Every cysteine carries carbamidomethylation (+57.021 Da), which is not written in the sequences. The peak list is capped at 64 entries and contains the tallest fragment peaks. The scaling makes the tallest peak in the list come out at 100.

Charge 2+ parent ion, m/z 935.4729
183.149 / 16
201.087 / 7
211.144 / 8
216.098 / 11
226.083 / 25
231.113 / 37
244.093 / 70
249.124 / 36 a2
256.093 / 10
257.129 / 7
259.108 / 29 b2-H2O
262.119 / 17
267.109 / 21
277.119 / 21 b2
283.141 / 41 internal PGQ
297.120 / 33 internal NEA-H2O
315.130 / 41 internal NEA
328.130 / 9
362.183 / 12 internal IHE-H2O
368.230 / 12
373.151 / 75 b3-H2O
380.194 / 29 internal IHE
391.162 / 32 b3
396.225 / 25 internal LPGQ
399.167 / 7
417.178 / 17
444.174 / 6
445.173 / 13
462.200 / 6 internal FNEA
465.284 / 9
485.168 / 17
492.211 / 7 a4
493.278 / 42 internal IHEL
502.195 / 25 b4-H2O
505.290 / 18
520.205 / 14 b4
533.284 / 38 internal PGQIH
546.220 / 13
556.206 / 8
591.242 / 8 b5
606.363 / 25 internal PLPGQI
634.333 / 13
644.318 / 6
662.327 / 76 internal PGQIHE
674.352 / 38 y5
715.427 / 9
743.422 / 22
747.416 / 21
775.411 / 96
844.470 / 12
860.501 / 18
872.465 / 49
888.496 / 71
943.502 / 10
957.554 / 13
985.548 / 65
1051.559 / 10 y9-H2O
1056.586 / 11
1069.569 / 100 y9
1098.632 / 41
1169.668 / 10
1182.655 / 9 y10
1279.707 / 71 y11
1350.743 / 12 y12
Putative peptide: EFNEAPLPGQIHELLY (prob. 90%)
Chemical formula: C87H128N20O26; Error: +0.2 ppm; Bond coverage: 7 of 15; Organism: Caenorhabditis elegans; Observed mass: 1868.931 Da; Order not fixed by the main ion series: E1-F2, P8-I11, H12-Y16

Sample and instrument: Derived from Caenorhabditis elegans. Digestion enzyme: chymotrypsin.